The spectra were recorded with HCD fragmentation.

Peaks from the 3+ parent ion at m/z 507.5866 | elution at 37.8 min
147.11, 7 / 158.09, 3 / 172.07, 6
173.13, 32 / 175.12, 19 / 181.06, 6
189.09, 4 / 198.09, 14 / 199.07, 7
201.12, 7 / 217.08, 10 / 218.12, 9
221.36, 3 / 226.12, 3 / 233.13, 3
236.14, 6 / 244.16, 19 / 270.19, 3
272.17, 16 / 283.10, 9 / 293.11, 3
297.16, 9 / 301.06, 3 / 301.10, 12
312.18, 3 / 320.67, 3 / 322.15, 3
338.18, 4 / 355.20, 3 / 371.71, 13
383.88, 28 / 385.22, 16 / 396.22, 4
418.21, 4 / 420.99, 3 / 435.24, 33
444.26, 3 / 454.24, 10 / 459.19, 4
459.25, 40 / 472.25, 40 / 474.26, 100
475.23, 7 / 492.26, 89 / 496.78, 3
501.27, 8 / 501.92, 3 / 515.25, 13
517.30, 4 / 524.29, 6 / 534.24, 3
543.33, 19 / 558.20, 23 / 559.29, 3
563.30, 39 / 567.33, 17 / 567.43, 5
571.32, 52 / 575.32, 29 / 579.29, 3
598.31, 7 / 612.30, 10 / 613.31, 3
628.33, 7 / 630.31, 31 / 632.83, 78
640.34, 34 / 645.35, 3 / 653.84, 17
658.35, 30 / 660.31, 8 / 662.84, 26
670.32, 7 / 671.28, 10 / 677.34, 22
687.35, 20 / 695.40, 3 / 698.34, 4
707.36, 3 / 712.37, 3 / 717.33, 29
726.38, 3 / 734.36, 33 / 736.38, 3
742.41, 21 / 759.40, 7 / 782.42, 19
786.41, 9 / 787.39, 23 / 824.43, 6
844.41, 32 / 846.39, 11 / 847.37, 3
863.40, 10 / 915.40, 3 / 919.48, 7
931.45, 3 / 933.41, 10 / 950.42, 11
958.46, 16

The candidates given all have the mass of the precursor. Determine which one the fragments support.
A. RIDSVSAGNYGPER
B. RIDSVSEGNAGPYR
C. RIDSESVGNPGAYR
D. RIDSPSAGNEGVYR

RIDSVSEGNAGPYR, labeled B. Matches (b and y ions) = 9 for A, 19 for B, 11 for C and 5 for D.

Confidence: 0.99
Assignments: 492.26 y4; 571.32 b5; 472.25 b4; 563.30 y5; 640.34 b6-H2O; 734.36 y7; 435.24 y3; 844.41 b8; 658.35 b6; 717.33 y7-NH3; 787.39 b7; 677.34 y6; 175.12 y1; 543.33 a5; 385.22 b3; 958.46 b9; 515.25 b10++; 950.42 y9; 217.08 internal SE; 863.40 y8; 933.41 y9-NH3; 454.24 b4-H2O; 218.12 y3++; 660.31 y6-NH3; 759.40 a7; 475.23 y4-NH3; 199.07 internal SE-H2O; 172.07 internal GN; 189.09 internal SE-CO; 338.18 y2; 418.21 y3-NH3; 320.67 b6-H2O++; 444.26 a4; 501.92 precursor-NH3+++; 226.12 internal AGP; 270.19 b2; 158.09 y1-NH3